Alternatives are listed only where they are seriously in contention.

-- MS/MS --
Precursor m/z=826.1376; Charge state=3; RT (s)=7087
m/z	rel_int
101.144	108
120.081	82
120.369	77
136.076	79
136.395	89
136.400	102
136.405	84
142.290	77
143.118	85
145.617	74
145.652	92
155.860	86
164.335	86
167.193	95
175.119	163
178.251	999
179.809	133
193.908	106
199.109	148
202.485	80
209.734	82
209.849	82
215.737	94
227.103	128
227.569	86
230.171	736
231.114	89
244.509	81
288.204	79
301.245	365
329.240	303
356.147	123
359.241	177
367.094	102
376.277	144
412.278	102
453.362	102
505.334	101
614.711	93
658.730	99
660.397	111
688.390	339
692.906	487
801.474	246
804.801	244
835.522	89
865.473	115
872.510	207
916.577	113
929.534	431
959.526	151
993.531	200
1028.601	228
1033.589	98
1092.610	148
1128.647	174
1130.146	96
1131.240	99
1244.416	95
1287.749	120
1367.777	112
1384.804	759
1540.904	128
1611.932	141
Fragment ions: 175.119 y1 | 288.204 y2 | 359.241 y3 | 916.577 y6 | 1287.749 y9 | 1384.804 y10 | 692.906 y10^2+ | 1540.904 y12 | 1611.932 y13 | 329.240 b1 | 865.473 b5 | 993.531 b7 | 1367.777 y10-17 | 412.278 b2-64 | 688.390 b4-64 | 801.474 b5-64 | 872.510 b6-64 | 929.534 b7-64 | 1028.601 b8-64 | 301.245 a1 | 804.801 p-64^3+ | 356.147 internal PEE | 120.081 immonium F | 230.171 whole tag
Best candidate: (+229.16)-VM(+15.99)FELAGVPEEIAK(+229.16)EALR [confident, 99%]
PTMs: a TMT 6/10/11-plex tag on the N-terminus, oxidation on M2 and a TMT 6/10/11-plex tag on K14
Chemical formula: C106[13C]8H188N24[15N]2O32S
Precursor error: +3.9 ppm
Explained intensity: 55%
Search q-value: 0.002
From protein: Large ribosomal subunit protein uL16 (rplP, B8G1X3)
Measured neutral mass: 2475.391 Da

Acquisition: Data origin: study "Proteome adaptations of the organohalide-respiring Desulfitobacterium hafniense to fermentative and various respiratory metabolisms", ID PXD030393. The sample under study is from Desulfitobacterium hafniense DCB-2. Conditions of this sample: strain: DCB-2; material: cells; extract: OFF-Gel peptide fraction; fraction: 02. Proteolysis was carried out with trypsin. Peptides were fragmented with HCD and the spectra were recorded on Orbitrap Fusion Lumos.